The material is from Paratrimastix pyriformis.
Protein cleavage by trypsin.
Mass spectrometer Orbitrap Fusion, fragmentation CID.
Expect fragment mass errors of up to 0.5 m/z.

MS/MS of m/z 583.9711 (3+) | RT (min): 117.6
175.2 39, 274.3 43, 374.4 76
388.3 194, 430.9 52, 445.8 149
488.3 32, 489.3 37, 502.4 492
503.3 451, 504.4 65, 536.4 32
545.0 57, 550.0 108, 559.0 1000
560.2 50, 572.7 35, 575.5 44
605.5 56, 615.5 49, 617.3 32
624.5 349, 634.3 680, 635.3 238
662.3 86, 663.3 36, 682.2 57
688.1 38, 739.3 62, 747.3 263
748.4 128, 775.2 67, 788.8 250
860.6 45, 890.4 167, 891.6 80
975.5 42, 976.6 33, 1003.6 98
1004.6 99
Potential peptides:
1. HIPDAAGLDLLMDNVR (confidence 99%)
PTMs: none | Chemical formula: C75H124N22O24S | Calculated mass: 1748.8880 Da | Mass error: +2.0 ppm | Share of listed intensity explained: 90% | Bond coverage: 8 of 15 | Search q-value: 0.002 | Protein: 60S acidic ribosomal protein P0 (PAPYR_723, A0ABQ8UW67) | Residues whose order the peaks leave open: H1-G7, D13-N14
Matched peaks:
  175.2 y1+
  274.3 y2+
  503.3 y4+
  634.3 y5+
  747.3 y6+
  374.4 y6++
  860.6 y7+
  430.9 y7++
  975.5 y8+
  488.3 y8++
  545.0 y9++
  662.3 b7+
  890.4 b9+
  445.8 b9++
  1003.6 b10+
  502.4 b10++
  559.0 b11++
  624.5 b12++
  739.3 b14++
  788.8 b15++
  617.3 y5-NH3+
  550.0 b11-H2O++
  388.3 b8++ or y3+
  504.4 y4+ 13C
  635.3 y5+ 13C
  663.3 b7+ 13C
  748.4 y6+ 13C
  891.6 b9+ 13C